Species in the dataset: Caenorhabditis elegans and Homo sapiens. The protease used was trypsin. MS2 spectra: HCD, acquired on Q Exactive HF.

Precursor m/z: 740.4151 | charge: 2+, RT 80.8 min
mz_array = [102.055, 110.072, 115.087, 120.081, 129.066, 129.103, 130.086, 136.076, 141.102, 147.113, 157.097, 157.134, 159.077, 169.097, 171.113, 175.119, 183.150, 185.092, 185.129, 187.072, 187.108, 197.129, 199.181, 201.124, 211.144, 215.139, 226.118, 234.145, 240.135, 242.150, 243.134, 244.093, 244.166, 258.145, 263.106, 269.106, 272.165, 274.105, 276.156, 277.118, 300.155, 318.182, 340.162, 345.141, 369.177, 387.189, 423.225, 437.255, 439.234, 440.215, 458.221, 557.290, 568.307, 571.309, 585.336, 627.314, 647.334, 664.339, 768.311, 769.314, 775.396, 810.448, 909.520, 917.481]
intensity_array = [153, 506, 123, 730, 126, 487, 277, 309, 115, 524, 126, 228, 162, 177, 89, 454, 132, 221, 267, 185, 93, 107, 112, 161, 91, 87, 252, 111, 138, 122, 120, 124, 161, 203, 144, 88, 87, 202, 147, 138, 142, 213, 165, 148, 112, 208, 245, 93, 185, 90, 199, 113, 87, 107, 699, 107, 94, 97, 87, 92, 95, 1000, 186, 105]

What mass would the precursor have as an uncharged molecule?
A neutral mass of 1478.816 Da follows from (m/z − 1.00728) × 2.

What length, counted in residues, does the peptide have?
It contains 14 residues.

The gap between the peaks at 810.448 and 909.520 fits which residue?
The match is valine (V): gap 99.072, residue mass 99.068.

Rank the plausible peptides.
* IASGELVPQPNQVK, 0.99

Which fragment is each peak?
102.055 imm E, 129.103 y1-H2O, 130.086 y1-NH3, 147.113 y1, 157.134 a2, 185.129 b2, 244.166 a3, 274.105 internal SGE, 300.155 internal GEL, 340.162 internal QPN, 345.141 internal ASGE, 387.189 internal SGEL, 440.215 b5-H2O, 458.221 b5, 568.307 y5-NH3, 571.309 b6, 585.336 y5, 664.339 internal PQPNQV, 810.448 y7, 909.520 y8